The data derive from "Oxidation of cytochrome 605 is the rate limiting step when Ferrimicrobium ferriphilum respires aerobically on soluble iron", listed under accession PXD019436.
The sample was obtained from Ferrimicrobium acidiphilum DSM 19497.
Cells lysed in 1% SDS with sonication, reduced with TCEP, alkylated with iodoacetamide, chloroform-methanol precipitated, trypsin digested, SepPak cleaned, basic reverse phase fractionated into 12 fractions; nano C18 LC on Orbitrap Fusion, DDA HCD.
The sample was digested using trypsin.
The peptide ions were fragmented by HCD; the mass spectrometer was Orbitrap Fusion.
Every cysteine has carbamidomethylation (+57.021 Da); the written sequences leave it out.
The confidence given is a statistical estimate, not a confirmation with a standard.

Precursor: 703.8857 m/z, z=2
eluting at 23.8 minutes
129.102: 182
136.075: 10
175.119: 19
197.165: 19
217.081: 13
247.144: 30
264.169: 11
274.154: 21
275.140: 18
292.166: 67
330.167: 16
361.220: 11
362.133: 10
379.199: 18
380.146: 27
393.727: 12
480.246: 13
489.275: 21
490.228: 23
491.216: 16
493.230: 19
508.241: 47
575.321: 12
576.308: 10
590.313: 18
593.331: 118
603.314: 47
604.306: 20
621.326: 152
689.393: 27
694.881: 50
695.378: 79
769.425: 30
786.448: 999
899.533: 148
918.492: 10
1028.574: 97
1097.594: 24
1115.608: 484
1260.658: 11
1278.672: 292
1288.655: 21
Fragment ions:
  175.119 y1 +R
  361.220 y3 +SV
  489.275 y4 +Q
  689.393 y6 +TV
  786.448 y7 +P
  393.727 y7^2+
  899.533 y8 +I
  1028.574 y9 +E
  1115.608 y10 +S
  1278.672 y11 +Y
  292.166 b2 +KY
  379.199 b3 +S
  508.241 b4 +E
  621.326 b5 +I
  918.492 b8 +PTV
  769.425 y7-NH3
  1097.594 y10-H2O
  1260.658 y11-H2O
  274.154 b2-H2O
  275.140 b2-NH3
  490.228 b4-H2O
  491.216 b4-NH3
  603.314 b5-H2O
  264.169 a2
  480.246 a4
  593.331 a5
  694.881 precursor-H2O^2+
  695.378 precursor-NH3^2+
  217.081 internal SE
  330.167 internal SEI
  362.133 internal YSE-H2O
  380.146 internal YSE
  493.230 internal YSEI
  136.075 immonium Y
Shortlist:
1. KYSEIPTVQSVR, confident
Modifications: none; Elemental formula: C62H103N17O20; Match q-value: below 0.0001; Protein: Putative ABC transporter-binding protein (FEAC_27220, A0A0D8FQH5); Protein's organism: Ferrimicrobium acidiphilum; Order not fixed by the main ion series: T7-V8, S10-V11